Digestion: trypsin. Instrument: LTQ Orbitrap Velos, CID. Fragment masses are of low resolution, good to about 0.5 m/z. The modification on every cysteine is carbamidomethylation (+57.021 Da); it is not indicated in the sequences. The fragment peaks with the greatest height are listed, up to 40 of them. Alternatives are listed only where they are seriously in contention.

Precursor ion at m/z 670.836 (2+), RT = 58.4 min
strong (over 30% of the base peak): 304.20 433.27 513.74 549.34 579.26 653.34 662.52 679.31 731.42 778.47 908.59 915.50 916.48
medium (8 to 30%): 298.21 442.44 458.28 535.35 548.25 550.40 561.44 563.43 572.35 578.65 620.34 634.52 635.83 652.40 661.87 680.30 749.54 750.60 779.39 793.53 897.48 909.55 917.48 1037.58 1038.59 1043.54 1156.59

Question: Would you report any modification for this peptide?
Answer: No reportable modification.

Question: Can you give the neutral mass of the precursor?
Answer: Using (m/z − 1.00728) × 2, the mass is 1339.657 Da.

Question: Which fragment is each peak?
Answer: 304.20 -> y2 +ER, 433.27 -> y3 +E, 548.25 -> y4 +D, 679.31 -> y5 +M, 778.47 -> y6 +V, 915.50 -> y7 +H, 458.28 -> y7^2+, 1043.54 -> y8 +Q, 1156.59 -> y9 +L, 579.26 -> y9^2+, 298.21 -> b3 +AIL, 563.43 -> b5 +QH, 793.53 -> b7 +VM, 908.59 -> b8 +D, 1037.58 -> b9 +E, 897.48 -> y7-H2O, 634.52 -> a6, 661.87 -> precursor-H2O^2+, 680.30 -> y5 M+1, 779.39 -> y6 M+1, 909.55 -> b8 M+1, 916.48 -> y7 M+1, 1038.59 -> b9 M+1

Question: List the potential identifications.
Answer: AILQHVMDEER (99%)

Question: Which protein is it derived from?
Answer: Encapsulin nanocompartment cargo protein EncC (encC, Q1D3Y8), residues 52 to 62.